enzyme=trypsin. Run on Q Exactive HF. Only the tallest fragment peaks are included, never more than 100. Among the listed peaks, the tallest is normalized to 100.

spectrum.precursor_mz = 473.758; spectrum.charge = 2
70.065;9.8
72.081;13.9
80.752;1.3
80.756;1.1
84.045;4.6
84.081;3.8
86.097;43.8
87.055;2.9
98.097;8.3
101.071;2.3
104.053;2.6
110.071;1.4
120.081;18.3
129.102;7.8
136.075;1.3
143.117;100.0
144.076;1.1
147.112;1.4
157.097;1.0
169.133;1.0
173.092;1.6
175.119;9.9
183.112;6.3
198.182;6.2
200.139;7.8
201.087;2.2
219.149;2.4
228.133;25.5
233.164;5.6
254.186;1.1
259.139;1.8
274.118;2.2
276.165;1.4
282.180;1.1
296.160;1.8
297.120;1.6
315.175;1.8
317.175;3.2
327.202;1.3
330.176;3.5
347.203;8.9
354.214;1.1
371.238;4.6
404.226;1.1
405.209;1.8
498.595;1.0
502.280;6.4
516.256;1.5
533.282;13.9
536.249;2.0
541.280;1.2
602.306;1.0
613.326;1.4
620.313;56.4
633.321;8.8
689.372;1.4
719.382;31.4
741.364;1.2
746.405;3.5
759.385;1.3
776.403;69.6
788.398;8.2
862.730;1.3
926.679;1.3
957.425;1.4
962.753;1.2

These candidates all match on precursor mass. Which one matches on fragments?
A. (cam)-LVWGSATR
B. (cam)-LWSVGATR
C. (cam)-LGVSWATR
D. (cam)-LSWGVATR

Answer: C
b and y ion matches: 4 for A, 5 for B, 9 for C and 5 for D.

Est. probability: 0.85
Peak labels: y(1) (175.119), y(2) (276.165), y(3) (347.203), y(4) (533.282), y(5) (620.313), y(6) (719.382), y(7) (776.403), b(2) (228.133), b(3) (327.202), y(2)-17 (259.139), y(3)-17 (330.176), y(4)-17 (516.256), y(5)-18 (602.306), a(1) (143.117), a(2) (200.139), int(GV-28) (129.102), int(GV) (157.097), int(AT) (173.092), int(SW) (274.118), imm. V (72.081), imm. L/I (86.097)